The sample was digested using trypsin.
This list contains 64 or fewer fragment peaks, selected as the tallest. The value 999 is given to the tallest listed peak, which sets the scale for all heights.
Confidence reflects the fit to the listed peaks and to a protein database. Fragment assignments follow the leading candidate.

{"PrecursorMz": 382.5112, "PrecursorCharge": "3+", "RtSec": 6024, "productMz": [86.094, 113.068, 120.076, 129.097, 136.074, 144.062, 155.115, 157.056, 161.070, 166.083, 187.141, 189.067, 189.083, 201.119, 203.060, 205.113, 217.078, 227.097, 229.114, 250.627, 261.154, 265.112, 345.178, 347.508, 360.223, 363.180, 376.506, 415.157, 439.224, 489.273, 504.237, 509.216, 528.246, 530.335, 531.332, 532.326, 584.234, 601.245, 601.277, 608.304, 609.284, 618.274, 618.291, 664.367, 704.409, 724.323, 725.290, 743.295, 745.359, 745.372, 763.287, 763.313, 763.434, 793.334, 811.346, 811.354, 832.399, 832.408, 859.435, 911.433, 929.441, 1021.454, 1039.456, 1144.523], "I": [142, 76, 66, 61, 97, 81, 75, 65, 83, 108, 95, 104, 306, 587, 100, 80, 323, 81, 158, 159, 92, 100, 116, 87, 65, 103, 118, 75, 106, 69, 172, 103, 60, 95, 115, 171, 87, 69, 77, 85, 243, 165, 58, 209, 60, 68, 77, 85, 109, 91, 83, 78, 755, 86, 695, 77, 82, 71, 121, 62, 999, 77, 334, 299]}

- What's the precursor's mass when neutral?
  1144.512 Da, obtained as 3 × (m/z − 1.00728).

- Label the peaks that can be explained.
    217.078 b2
  376.506 prec-H2O+++
  504.237 y4-NH3
  608.304 y5
  745.359 y6
  793.334 b7-H2O
  811.346 b7
  832.399 y7
  911.433 y8-H2O
  929.441 y8

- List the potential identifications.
  DTPSHSWTSK, 85%

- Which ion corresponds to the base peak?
  m/z 929.441 = y8; the last 8 residues (PSHSWTSK), charge 1+.

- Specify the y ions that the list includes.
  y5, y6, y7 and y8.

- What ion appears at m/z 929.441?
  The peak at m/z 929.441 is the ion y8, which here means the last 8 residues (PSHSWTSK), charge 1+.